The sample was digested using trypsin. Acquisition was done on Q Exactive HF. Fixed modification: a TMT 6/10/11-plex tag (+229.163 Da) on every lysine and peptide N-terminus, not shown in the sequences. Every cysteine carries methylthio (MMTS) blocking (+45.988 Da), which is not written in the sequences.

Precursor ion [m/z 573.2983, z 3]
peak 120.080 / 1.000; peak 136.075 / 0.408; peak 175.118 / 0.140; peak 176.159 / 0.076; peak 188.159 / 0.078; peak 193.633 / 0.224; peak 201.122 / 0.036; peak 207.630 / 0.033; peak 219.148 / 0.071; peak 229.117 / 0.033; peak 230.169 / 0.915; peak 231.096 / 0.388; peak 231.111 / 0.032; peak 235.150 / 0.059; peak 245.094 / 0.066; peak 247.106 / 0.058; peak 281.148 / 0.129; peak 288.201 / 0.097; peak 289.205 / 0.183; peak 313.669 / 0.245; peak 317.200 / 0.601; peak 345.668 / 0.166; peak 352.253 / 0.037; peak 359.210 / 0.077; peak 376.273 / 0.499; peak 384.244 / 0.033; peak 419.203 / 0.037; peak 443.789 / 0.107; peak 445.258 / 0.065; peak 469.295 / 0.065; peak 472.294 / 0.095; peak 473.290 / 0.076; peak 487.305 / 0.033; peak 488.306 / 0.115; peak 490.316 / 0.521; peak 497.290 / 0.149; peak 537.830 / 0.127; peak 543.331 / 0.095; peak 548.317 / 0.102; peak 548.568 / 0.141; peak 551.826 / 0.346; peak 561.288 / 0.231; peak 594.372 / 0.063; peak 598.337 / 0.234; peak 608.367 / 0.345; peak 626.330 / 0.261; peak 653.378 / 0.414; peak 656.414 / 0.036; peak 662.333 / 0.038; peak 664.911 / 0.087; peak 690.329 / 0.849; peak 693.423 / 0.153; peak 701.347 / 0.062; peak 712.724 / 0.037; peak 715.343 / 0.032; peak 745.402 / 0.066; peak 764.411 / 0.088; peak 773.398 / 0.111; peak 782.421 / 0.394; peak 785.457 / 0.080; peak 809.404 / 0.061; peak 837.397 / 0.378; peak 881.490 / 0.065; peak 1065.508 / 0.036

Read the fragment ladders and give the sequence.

In neutral form, the 3+ precursor at m/z 573.2983 has a mass of 1716.873 Da.

Reading from the C-terminal end, the y series starts at water plus a proton (19.018):
y1 376.273: +357.255 = K(+229.16)
y2 490.316: +114.043 = N
y3 653.378: +163.062 = Y
y4 782.421: +129.043 = E
y5 881.490: +99.069 = V
From the final y ion to the full peptide (MH+): 836.39 = an unread stretch

The b ladder begins at 1.007 (a proton) and is read from the N-terminus:
b1 317.200: +316.193 = S with the terminal +229.16
b3 561.288: +244.088 = possibly D + E, or M(+15.99) + P
b4 690.329: +129.041 = E
b5 837.397: +147.068 = F
b7 1065.508: +228.111 = possibly D + L/I, or E + V, or M + P
Gap between the last b ion and the whole peptide (MH+, less water): 634.36 = an unread stretch

These singly charged ions give only part of the sequence: S<244.088>EFVEYNK.

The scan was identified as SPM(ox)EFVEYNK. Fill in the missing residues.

Gap 244.088 -> PM(ox) (244.088)
Peptide mass: 1716.880 Da (calculated).

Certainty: 0.99
Peak identities: [(120.080, "immonium F"), (136.075, "immonium Y"), (201.122, "int(VE-CO)"), (229.117, "int(VE)"), (230.169, "tag ion"), (245.094, "int(PM(ox))"), (289.205, "a1"), (317.200, "b1"), (376.273, "y1"), (473.290, "y2-NH3"), (490.316, "y2"), (497.290, "b3-CH4SO"), (561.288, "b3"), (626.330, "b4-CH4SO"), (653.378, "y3"), (662.333, "a4"), (690.329, "b4"), (701.347, "y9++"), (764.411, "y4-H2O"), (773.398, "b5-CH4SO"), (782.421, "y4"), (809.404, "a5"), (837.397, "b5"), (881.490, "y5"), (1065.508, "b7")]